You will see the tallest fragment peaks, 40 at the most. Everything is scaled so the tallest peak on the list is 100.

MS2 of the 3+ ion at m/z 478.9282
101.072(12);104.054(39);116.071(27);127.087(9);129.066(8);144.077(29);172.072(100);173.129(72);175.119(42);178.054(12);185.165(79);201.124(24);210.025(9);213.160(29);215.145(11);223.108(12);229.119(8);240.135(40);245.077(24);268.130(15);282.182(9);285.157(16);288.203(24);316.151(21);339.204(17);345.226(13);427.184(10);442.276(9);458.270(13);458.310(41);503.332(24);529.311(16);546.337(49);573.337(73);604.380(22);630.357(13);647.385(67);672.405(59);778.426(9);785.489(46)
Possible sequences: {"LVSLDEMTSK[Carbamyl]IR": 0.90}
Mods: carbamylation on K10
Calculated mass: 1433.7548 Da
Mass error: +5.5 ppm
Intensity explained: 35%
Cleavages seen: 6 of 11
From protein: Methylisocitrate lyase (prpB, A0A0S4KU05)
Residues: 131-142
Stretches of unproven order: L1-V2, S3-E6, S9-K10
Peak labels: 175.12 is y1, 288.20 is y2, 546.34 is y4, 647.39 is y5, 778.43 is y6, 213.16 is b2, 442.28 is y3-NH3, 529.31 is y4-NH3, 630.36 is y5-NH3, 282.18 is b3-H2O, 185.17 is a2, 316.15 is int(SLD), 104.05 is immonium M

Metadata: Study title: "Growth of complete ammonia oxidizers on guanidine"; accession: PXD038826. The sample was taken from Candidatus Nitrospira inopinata. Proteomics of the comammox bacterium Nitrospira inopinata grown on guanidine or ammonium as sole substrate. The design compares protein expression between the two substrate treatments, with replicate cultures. Enzyme used for proteolysis: trypsin. Which instrument and fragmentation? Q Exactive HF and HCD.